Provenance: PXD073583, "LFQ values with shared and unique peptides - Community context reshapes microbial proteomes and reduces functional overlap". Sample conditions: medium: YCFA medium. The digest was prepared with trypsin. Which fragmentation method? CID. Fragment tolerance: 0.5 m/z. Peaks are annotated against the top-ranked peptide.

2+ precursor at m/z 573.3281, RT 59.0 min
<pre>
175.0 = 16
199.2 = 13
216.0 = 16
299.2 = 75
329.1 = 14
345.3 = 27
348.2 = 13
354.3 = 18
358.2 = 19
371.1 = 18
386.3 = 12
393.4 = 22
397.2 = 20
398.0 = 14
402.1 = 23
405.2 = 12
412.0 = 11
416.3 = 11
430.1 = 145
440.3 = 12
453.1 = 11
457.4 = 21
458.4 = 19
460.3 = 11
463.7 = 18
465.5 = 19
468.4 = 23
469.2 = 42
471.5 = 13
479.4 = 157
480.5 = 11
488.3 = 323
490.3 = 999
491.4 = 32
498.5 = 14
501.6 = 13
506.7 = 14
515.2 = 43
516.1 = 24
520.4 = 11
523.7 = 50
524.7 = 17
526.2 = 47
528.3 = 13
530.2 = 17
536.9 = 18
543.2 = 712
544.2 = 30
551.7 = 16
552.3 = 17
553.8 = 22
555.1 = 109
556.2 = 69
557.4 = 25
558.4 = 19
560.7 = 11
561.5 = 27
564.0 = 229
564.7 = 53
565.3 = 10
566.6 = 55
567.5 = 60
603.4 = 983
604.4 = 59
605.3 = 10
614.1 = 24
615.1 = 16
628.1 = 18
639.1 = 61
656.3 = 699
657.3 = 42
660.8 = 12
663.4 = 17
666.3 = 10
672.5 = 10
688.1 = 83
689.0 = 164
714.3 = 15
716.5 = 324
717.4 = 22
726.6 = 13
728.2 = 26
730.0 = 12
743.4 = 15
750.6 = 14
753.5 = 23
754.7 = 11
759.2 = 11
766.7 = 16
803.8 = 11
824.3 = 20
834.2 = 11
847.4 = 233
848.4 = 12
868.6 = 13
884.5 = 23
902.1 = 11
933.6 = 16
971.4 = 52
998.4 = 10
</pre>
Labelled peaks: y4 (490.3) | y5 +I (603.4) | y6 +I (716.5) | y7 +M (847.4) | y8^2+ +Q (488.3) | b3 +VAQ (299.2) | b4 +M (430.1) | b5 +I (543.2) | b6 +I (656.3) | b7 +P (753.5) | b9 +AF (971.4) | b5-17 (526.2) | a4 (402.1) | precursor-18^2+ (564.0) | y4 isotope (491.4) | b5 isotope (544.2) | y5 isotope (604.4) | b6 isotope (657.3) | y6 isotope (717.4) | b7 isotope (754.7) | y7 isotope (848.4)
Rank 1: VAQMIIPAFR (99%)
Modified residues: none; Monoisotopic mass: 1144.6427 Da; Precursor error: -0.9 ppm; Protein: beta-N-acetylhexosaminidase (SAMN02745229_01788, A0A1M5YXQ4); Precursor neutral mass: 1144.642 Da